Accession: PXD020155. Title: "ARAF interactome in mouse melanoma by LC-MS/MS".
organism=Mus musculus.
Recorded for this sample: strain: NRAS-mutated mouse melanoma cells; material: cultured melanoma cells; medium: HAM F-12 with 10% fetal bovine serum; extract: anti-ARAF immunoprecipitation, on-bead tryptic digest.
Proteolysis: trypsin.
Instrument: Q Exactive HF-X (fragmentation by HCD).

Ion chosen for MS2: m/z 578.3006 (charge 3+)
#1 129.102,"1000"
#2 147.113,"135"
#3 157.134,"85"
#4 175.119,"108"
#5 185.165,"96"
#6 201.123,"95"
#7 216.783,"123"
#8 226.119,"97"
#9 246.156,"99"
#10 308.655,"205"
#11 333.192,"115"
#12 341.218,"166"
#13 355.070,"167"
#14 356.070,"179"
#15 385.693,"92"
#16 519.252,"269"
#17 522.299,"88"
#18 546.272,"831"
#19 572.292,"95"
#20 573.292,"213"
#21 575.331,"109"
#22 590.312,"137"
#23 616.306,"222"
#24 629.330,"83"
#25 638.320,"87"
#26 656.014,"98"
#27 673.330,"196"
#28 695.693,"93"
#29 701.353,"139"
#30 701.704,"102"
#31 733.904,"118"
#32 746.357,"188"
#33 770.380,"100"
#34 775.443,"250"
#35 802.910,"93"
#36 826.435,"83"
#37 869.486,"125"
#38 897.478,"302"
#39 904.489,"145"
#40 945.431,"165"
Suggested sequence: KITDDQQESLNKWK (0.99)
PTMs: none
Chemical formula: C75H121N21O26
Error: +0.5 ppm
Bond coverage: 9 of 13
Protein's organism: Mus musculus
Explained peaks:
129.102  y1-H2O
775.443  y6
573.292  b5
746.357  y12^2
904.489  y7
701.353  b6
147.113  y1
333.192  y2
575.331  y4
572.292  precursor-H2O^3
638.320  y10^2